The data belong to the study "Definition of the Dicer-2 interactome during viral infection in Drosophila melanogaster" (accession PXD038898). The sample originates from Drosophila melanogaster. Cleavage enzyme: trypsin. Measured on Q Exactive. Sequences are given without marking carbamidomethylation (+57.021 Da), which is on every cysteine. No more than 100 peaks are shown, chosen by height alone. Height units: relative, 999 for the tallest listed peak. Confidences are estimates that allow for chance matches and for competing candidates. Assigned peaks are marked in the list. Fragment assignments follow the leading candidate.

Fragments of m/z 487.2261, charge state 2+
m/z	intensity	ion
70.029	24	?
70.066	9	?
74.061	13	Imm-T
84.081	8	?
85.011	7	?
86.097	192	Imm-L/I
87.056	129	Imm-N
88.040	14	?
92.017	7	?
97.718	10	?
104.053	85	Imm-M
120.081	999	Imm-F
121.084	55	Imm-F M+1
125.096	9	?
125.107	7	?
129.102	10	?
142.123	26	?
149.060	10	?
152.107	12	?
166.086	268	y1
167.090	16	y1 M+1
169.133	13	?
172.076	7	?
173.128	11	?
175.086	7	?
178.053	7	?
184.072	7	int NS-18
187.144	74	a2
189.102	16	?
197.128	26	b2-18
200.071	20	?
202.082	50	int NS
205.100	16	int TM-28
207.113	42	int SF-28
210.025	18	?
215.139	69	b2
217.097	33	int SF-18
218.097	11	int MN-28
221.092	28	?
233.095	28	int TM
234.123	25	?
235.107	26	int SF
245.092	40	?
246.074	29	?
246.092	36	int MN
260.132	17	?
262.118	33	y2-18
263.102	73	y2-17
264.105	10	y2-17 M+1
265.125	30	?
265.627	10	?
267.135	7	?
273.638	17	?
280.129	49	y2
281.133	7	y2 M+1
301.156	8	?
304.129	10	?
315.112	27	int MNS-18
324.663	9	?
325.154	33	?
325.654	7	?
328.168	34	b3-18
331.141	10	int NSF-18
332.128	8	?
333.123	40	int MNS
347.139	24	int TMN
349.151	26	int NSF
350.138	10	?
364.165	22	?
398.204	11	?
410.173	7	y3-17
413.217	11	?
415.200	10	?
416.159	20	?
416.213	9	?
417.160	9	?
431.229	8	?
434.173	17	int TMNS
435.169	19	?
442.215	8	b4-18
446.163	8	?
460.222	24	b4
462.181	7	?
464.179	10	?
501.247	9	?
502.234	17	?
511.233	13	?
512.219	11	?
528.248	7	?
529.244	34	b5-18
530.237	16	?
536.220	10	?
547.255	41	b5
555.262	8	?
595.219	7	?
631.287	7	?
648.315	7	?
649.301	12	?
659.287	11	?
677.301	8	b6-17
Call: LTMNSFNF (prob. 0.95)
Formula: C44H64N10O13S | Explained intensity: 76% | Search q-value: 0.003 | Species: Drosophila melanogaster